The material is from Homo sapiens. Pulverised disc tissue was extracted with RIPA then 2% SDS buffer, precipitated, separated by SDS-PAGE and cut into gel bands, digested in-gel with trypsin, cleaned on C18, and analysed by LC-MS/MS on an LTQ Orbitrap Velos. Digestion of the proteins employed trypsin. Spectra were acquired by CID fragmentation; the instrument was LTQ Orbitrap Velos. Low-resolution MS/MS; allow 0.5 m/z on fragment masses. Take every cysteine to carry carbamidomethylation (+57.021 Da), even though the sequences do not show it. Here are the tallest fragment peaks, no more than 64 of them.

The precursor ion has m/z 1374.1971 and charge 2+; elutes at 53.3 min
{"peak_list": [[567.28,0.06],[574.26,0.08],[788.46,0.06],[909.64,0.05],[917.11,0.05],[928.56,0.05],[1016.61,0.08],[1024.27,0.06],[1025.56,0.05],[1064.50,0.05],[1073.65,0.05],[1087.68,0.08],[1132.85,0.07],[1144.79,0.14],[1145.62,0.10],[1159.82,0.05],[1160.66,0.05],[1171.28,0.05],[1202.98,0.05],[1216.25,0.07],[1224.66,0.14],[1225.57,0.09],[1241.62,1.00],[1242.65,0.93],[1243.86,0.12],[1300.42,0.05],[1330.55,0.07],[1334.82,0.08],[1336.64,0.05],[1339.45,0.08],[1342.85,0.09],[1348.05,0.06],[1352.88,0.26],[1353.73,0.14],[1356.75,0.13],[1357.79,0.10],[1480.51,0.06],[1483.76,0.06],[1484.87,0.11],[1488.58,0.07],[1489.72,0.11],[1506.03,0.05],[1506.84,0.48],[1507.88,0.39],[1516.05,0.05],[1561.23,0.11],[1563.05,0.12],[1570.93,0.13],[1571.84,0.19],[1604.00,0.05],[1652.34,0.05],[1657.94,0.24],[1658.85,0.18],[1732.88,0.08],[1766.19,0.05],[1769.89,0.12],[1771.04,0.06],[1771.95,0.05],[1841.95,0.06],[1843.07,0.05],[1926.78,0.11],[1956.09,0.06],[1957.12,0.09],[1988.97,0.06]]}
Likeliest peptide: WLYLSENALSSLQ(+0.98)PGALDDVENLAK, near certain
Precursor mass error: +3.5 ppm
Matched intensity: 57%
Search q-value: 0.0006
Marked peaks:
ion	m/z
y(12)	1241.62
y(12)+i	1242.65
b(13)	1506.84
b(13)+i	1507.88
y(16)	1657.94
y(16)+i	1658.85
y(11)	1144.79
y(12)-NH3 or y(23)(2+)	1224.66
y(15)	1570.93
b(13)-NH3	1489.72
y(11)+i	1145.62
y(5)	574.26
y(10)	1087.68
y(9)	1016.61
y(19)	1956.09
y(18)	1841.95
y(7)	788.46
y(14)	1483.76
y(18)+i	1843.07
b(10)-H2O	1159.82
b(14)	1604.00
b(9)-NH3	1073.65